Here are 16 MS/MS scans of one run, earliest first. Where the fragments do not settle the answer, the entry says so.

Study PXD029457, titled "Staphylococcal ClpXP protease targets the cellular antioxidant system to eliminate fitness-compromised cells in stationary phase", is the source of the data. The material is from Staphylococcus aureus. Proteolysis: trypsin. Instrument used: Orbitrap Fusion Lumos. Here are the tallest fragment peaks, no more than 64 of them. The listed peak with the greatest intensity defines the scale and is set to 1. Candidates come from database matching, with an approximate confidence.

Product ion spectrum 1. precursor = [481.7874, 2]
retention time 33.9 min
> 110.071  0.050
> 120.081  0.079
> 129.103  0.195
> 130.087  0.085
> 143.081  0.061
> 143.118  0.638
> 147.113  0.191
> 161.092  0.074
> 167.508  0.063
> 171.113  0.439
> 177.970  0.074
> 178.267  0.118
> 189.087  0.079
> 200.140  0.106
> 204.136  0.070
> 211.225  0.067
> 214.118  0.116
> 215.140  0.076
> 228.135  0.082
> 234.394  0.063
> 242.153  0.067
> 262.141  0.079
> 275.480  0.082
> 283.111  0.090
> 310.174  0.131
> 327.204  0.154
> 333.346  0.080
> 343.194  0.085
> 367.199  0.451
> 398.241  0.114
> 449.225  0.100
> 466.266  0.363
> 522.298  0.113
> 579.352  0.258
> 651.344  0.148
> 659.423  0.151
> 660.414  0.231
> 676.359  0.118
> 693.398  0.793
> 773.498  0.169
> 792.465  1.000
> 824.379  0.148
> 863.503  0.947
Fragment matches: {"147.113": "y1", "310.174": "y2", "367.199": "y3", "466.266": "y4", "579.352": "y5", "693.398": "y6", "792.465": "y7", "863.503": "y8", "171.113": "b2", "129.103": "y1-H2O", "130.087": "y1-NH3", "143.118": "a2", "200.140": "int NI-CO", "214.118": "int VN", "228.135": "int NI", "327.204": "int VNI", "398.241": "int AVNI"}
Sequence: VAVNIVGYK (99%)

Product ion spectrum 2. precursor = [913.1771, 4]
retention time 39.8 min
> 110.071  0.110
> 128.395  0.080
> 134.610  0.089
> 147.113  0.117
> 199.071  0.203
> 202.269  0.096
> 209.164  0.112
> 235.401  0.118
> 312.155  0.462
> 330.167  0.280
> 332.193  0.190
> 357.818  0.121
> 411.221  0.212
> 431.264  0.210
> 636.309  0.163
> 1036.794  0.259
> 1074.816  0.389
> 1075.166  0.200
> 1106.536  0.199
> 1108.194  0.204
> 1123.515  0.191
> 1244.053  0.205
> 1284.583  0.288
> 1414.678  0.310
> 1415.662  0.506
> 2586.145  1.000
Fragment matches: {"147.113": "y1", "332.193": "y3", "431.264": "y4", "1123.515": "y10", "1414.678": "y13", "2586.145": "y25", "1036.794": "y30 3+", "330.167": "b3", "1284.583": "y25-H2O 2+", "199.071": "b2-H2O", "312.155": "b3-H2O", "411.221": "b4-H2O", "110.071": "immonium H"}
Sequence: ESLVINGDHVTTDAGTGC[Carbamidomethyl]VHTAPGHGEDDYIVGQK (60%); or none of these (40%)

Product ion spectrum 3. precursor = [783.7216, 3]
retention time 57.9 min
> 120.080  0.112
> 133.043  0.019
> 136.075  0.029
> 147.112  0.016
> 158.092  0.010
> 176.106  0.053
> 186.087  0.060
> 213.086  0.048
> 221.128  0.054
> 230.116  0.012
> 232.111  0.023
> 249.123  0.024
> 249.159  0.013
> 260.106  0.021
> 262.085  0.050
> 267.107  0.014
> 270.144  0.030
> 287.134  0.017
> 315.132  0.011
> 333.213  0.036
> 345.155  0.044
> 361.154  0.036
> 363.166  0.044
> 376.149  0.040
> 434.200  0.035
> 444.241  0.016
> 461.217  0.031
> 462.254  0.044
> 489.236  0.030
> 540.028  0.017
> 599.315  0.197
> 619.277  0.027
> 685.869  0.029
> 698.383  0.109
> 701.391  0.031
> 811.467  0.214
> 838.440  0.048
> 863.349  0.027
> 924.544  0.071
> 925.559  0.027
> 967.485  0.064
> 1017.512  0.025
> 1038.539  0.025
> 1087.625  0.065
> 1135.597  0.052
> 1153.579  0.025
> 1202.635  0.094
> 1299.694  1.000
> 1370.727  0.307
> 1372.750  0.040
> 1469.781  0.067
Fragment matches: {"147.112": "y1", "333.213": "y3", "462.254": "y4", "599.315": "y5", "698.383": "y6", "811.467": "y7", "924.544": "y8", "1087.625": "y9", "1202.635": "y10", "1299.694": "y11", "1370.727": "y12", "685.869": "y12 2+", "1469.781": "y13", "249.123": "b2", "363.166": "b3", "434.200": "b4", "619.277": "b6", "444.241": "y4-H2O", "345.155": "b3-H2O", "221.128": "a2", "158.092": "int NA-CO", "186.087": "int NA", "213.086": "int PD", "232.111": "int C[Carbamidomethyl]V-CO", "260.106": "int C[Carbamidomethyl]V", "262.085": "int TC[Carbamidomethyl]", "267.107": "int HE", "287.134": "int TNA", "361.154": "int TC[Carbamidomethyl]V", "376.149": "int PDY", "489.236": "int PDYI", "701.391": "int PDYILV", "120.080": "immonium F", "133.043": "immonium C(cam)", "136.075": "immonium Y"}
Sequence: FTNAGQTC[Carbamidomethyl]VAPDYILVHESVK (99%)

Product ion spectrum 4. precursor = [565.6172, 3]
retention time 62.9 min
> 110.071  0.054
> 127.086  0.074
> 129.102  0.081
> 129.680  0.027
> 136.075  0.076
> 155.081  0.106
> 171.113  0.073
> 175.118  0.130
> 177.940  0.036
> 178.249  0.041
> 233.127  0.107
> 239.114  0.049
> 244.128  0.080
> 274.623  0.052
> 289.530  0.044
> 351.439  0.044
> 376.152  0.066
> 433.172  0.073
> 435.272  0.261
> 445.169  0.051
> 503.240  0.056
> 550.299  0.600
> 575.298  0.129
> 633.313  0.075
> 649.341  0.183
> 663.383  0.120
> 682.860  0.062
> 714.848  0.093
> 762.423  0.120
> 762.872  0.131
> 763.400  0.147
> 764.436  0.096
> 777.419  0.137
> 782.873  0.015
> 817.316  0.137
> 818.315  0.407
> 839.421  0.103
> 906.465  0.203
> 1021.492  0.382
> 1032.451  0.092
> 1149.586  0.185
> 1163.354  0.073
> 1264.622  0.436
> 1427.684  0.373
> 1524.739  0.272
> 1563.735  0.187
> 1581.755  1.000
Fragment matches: {"175.118": "y1", "435.272": "y3", "550.299": "y4", "663.383": "y5", "777.419": "y6", "906.465": "y7", "1021.492": "y8", "1149.586": "y9", "575.298": "y9 2+", "1264.622": "y10", "1427.684": "y11", "1524.739": "y12", "762.872": "y12 2+", "1581.755": "y13", "171.113": "b2", "1032.451": "b9", "1563.735": "y13-H2O", "782.873": "y13-NH3 2+", "127.086": "int GP-CO", "155.081": "int GP", "244.128": "int DK", "376.152": "int PYD", "433.172": "int GPYD", "136.075": "immonium Y"}
Sequence: IGPYDKDENIDFLR (99%)

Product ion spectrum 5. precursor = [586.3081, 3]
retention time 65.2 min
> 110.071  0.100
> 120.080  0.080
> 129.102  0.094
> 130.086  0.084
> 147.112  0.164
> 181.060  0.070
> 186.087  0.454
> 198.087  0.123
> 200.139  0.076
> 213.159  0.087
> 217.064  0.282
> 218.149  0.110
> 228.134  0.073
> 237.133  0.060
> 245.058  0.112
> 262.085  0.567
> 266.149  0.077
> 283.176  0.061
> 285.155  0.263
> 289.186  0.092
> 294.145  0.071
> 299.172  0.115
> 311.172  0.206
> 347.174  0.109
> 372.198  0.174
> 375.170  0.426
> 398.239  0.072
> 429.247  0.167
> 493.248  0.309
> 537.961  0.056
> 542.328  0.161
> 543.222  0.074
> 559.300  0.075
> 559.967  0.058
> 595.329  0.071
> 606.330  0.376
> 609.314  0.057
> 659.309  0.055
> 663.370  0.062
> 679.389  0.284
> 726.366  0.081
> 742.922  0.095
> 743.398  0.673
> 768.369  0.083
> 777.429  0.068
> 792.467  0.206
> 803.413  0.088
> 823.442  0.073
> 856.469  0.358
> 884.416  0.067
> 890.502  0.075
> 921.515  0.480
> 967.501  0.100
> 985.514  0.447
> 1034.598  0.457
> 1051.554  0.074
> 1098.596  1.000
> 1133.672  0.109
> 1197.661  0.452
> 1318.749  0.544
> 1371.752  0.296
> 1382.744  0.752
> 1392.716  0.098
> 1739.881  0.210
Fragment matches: {"147.112": "y1", "218.149": "y2", "289.186": "y3", "493.248": "y5", "606.330": "y6", "743.398": "y7", "372.198": "y7 2+", "856.469": "y8", "985.514": "y9", "1098.596": "y10", "1197.661": "y11", "663.370": "y12 2+", "1382.744": "y13", "262.085": "b2", "375.170": "b3", "659.309": "b6", "129.102": "y1-H2O", "130.086": "y1-NH3", "200.139": "y2-H2O", "429.247": "y5-CH4SO", "542.328": "y6-CH4SO", "679.389": "y7-CH4SO", "726.366": "y7-NH3", "792.467": "y8-CH4SO", "921.515": "y9-CH4SO", "967.501": "y9-H2O", "1034.598": "y10-CH4SO", "1133.672": "y11-CH4SO", "1318.749": "y13-CH4SO", "198.087": "b2-CH4SO", "245.058": "b2-NH3", "311.172": "b3-CH4SO", "543.222": "b5-NH3", "884.416": "b8-NH3", "347.174": "a3", "186.087": "int GQ", "213.159": "int VL", "228.134": "int NI", "285.155": "int NIG", "299.172": "int IGQ", "398.239": "int IGQV", "110.071": "immonium H"}
Sequence: M[Oxidation]NIGQVLELHLGM[Oxidation]AAK (99%)

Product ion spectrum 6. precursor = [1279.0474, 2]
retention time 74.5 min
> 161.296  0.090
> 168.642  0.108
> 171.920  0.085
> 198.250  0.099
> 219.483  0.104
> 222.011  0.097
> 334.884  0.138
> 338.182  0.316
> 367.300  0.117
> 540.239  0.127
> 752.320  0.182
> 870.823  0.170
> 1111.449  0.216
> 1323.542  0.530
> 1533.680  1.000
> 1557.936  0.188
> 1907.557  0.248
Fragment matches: {"338.182": "y2", "540.239": "y4", "752.320": "y6", "1111.449": "y10", "1323.542": "y12"}
Sequence: DYGESELTEPLPDSASNPDSDYR (90%)

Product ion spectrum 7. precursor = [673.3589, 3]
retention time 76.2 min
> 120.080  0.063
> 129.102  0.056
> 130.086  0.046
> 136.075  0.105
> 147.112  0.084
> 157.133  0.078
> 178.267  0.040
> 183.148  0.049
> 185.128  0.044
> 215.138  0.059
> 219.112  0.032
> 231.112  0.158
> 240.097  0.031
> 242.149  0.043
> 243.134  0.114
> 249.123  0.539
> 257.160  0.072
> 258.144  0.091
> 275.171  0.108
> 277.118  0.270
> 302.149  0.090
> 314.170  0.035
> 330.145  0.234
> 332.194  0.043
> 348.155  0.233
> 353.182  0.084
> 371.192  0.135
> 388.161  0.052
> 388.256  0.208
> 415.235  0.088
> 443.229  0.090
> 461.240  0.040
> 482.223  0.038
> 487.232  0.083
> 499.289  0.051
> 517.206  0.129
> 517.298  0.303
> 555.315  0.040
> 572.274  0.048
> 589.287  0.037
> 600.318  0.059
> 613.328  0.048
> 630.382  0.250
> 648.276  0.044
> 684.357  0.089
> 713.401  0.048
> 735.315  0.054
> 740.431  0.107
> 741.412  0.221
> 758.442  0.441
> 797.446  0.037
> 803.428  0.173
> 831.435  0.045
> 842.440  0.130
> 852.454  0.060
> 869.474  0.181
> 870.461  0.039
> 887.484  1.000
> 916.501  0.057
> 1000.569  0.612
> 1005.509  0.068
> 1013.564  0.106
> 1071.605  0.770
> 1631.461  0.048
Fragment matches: {"147.112": "y1", "275.171": "y2", "332.194": "y3", "803.428": "y7", "916.501": "y8", "1013.564": "y9", "388.161": "b3", "487.232": "b4", "600.318": "b5", "713.401": "b6", "842.440": "b7", "1005.509": "b8", "129.102": "y1-H2O", "130.086": "y1-NH3", "257.160": "y2-H2O", "258.144": "y2-NH3", "443.229": "y4-NH3", "136.075": "immonium Y"}
Sequence: SYHVIIEYPIETLQGQK (99%)

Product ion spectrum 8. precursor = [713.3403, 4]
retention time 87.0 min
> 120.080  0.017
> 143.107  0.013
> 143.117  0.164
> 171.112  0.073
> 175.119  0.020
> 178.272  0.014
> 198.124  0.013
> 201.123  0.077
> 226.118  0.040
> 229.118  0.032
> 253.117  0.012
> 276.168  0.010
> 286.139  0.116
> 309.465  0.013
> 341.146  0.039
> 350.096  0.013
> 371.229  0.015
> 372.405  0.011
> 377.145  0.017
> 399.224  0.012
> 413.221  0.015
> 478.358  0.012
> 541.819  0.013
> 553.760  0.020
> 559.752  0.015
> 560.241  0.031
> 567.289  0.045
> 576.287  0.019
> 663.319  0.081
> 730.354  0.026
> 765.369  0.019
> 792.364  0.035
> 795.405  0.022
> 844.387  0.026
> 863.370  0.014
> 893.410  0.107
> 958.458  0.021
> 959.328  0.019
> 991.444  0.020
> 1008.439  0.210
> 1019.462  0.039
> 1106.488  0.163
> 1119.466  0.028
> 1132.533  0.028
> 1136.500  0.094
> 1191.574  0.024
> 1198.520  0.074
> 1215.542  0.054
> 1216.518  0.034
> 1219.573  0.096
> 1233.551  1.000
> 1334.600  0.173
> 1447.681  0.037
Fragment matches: {"175.119": "y1", "413.221": "y3", "576.287": "y4", "663.319": "y5", "792.364": "y6", "893.410": "y7", "1008.439": "y8", "1136.500": "y9", "1233.551": "y10", "171.112": "b2", "286.139": "b3", "399.224": "b4", "1219.573": "b22 2+", "1119.466": "y9-NH3", "559.752": "y9-H2O 2+", "560.241": "y9-NH3 2+", "1215.542": "y10-H2O", "1216.518": "y10-NH3", "143.117": "a2", "371.229": "a4", "198.124": "int PQ-CO", "201.123": "int IS", "226.118": "int PQ", "229.118": "int LD", "341.146": "int PQD", "377.145": "int NFD", "120.080": "immonium F"}
Sequence: GLDISGVSHVYNFDIPQDTESYTHR (99%)

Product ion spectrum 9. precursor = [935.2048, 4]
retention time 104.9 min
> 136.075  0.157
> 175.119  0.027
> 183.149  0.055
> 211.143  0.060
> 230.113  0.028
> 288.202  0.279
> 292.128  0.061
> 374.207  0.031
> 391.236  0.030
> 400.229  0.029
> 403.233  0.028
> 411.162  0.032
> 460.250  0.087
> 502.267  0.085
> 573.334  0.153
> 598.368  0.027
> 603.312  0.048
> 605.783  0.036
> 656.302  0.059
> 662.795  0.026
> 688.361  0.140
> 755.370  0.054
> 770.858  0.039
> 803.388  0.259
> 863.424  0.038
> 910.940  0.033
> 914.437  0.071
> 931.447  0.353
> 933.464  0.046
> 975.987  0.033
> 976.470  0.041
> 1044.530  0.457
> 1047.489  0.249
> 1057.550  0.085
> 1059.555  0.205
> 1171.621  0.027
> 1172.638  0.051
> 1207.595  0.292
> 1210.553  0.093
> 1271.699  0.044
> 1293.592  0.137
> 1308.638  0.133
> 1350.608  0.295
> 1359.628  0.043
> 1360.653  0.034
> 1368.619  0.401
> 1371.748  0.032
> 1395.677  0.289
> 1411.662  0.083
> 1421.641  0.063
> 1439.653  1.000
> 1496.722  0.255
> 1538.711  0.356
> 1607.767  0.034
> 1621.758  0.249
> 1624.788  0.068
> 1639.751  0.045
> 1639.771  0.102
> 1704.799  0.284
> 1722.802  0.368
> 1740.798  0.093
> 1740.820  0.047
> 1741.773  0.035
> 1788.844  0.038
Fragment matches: {"175.119": "y1", "288.202": "y2", "403.233": "y3", "460.250": "y4", "573.334": "y5", "688.361": "y6", "803.388": "y7", "931.447": "y8", "1044.530": "y9", "1207.595": "y10", "1308.638": "y11", "1395.677": "y12", "1496.722": "y13", "1624.788": "y14", "1047.489": "b10", "1210.553": "b11", "605.783": "b11 2+", "656.302": "b12 2+", "1368.619": "b13", "1439.653": "b14", "1538.711": "b15", "1639.771": "b16", "1740.820": "b17", "975.987": "b19 2+", "1607.767": "y14-NH3", "1293.592": "b12-H2O", "1350.608": "b13-H2O", "1421.641": "b14-H2O", "1621.758": "b16-H2O", "1722.802": "b17-H2O", "1411.662": "a14", "183.149": "int PI-CO", "211.143": "int PI", "230.113": "int QT", "292.128": "int YQ", "374.207": "int PIY", "502.267": "int PIYQ", "603.312": "int PIYQT", "136.075": "immonium Y"}
Sequence: LIHGGHTTDDYTGAVTTPIYQTSTYLQDDIGDLR (99%)

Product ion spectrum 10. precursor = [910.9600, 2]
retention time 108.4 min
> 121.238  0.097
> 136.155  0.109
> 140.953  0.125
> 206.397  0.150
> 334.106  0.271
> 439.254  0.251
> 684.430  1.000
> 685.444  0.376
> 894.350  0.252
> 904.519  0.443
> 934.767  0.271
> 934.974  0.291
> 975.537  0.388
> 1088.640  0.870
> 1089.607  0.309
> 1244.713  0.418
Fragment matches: {"684.430": "y6", "904.519": "y8", "975.537": "y9", "1088.640": "y10", "1244.713": "y12", "334.106": "b3", "439.254": "int PLID"}
Sequence: DAM[Oxidation]ENGVLAGYPLIDVK (90%)

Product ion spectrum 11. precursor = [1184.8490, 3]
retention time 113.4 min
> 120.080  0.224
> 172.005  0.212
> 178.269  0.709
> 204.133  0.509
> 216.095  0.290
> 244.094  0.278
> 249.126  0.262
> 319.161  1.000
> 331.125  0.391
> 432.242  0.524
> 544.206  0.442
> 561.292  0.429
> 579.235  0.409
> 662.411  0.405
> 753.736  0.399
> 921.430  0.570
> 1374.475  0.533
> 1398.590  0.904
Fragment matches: {"204.133": "y2", "319.161": "y3", "432.242": "y4", "561.292": "y5", "921.430": "y8", "1398.590": "y12", "216.095": "b2", "331.125": "b3", "579.235": "b5", "244.094": "int QD", "120.080": "immonium F"}
Sequence: SQDTFVPSIC[Carbamidomethyl]YNESMGPIQTC[Carbamidomethyl]DTC[Carbamidomethyl]TVEIDGK (90%)

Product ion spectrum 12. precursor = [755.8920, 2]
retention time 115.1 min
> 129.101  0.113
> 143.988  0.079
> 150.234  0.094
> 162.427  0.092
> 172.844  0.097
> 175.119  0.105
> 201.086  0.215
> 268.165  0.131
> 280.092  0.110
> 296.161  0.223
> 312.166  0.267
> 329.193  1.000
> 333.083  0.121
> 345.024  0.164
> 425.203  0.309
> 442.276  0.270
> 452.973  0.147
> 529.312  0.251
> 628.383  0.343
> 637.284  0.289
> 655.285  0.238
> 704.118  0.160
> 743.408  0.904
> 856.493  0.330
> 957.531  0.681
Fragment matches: {"175.119": "y1", "329.193": "y3", "442.276": "y4", "529.312": "y5", "628.383": "y6", "743.408": "y7", "856.493": "y8", "957.531": "y9", "296.161": "b3", "425.203": "b4", "655.285": "b6", "312.166": "y3-NH3", "637.284": "b6-H2O", "268.165": "a3", "201.086": "int AE"}
Sequence: [Gln->pyro-Glu]-QLAEETIDVSLPGR (99%)

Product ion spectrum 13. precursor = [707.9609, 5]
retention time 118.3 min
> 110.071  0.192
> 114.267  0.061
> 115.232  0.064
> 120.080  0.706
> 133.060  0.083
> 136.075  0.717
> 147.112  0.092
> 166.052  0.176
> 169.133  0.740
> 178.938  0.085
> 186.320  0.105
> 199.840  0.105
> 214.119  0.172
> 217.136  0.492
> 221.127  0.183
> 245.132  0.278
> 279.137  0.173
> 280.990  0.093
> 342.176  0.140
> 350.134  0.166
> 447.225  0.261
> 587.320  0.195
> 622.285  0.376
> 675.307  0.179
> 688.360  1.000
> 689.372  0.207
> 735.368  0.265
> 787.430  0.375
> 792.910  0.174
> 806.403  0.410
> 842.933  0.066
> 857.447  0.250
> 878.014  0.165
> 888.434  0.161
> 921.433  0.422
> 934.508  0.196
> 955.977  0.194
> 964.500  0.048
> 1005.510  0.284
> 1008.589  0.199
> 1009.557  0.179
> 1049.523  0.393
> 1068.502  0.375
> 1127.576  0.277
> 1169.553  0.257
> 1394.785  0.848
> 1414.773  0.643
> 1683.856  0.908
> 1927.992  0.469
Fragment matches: {"147.112": "y1", "587.320": "y5", "688.360": "y6", "787.430": "y7", "934.508": "y8", "1049.523": "y9", "245.132": "b2", "1927.992": "b19", "964.500": "b19 2+", "955.977": "b19-NH3 2+", "217.136": "a2", "350.134": "int YAD", "110.071": "immonium H", "120.080": "immonium F", "136.075": "immonium Y"}
Sequence: LMVDM[Oxidation]AHIAGLVAAGLHPNPVEYADFVTTTTHK (85%); or none of these (15%)

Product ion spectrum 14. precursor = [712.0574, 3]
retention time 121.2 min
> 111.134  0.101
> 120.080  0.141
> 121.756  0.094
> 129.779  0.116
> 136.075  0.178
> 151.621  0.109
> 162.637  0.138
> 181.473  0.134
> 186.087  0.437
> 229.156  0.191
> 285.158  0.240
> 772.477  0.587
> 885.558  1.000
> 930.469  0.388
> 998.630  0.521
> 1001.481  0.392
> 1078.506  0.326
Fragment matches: {"930.469": "y8", "1001.481": "y9", "186.087": "b2", "285.158": "b3", "229.156": "y2-NH3", "136.075": "immonium Y"}
Sequence: GQVINPGAIAVLATYGYAEVK (60%); or none of these (40%)

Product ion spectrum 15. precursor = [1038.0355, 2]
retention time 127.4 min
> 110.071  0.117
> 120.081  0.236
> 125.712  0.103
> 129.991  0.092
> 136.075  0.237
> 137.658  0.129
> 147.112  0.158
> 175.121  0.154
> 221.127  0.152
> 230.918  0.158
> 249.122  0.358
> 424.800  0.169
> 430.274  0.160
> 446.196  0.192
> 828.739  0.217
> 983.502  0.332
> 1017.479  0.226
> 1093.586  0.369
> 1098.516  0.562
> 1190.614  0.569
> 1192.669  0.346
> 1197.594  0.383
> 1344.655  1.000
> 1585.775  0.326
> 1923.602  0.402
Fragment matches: {"175.121": "y1", "430.274": "y4", "983.502": "y9", "1098.516": "y10", "1197.594": "y11", "1344.655": "y12", "1585.775": "y14", "249.122": "b2", "221.127": "a2", "120.081": "immonium F", "136.075": "immonium Y"}
Sequence: TFIQQLFVDGYFGEAALR (90%)

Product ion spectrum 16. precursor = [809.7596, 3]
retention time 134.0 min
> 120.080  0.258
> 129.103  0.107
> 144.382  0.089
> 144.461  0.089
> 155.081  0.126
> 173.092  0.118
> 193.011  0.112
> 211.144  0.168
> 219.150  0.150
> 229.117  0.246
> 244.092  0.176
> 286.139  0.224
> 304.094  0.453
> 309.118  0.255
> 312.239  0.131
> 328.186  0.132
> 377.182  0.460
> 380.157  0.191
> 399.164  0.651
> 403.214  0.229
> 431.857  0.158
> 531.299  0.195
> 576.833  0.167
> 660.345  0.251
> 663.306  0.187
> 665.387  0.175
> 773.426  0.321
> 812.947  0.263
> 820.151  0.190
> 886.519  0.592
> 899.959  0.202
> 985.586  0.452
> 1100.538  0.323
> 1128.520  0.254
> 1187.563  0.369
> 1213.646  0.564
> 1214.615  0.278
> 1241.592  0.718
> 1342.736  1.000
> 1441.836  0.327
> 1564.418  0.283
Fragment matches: {"403.214": "y3", "531.299": "y4", "660.345": "y5", "773.426": "y6", "886.519": "y7", "985.586": "y8", "1342.736": "y11", "1441.836": "y12", "304.094": "b3", "328.186": "int DIV"}
Sequence: DGMVNLQDIVEDIVIIEKPMR (90%)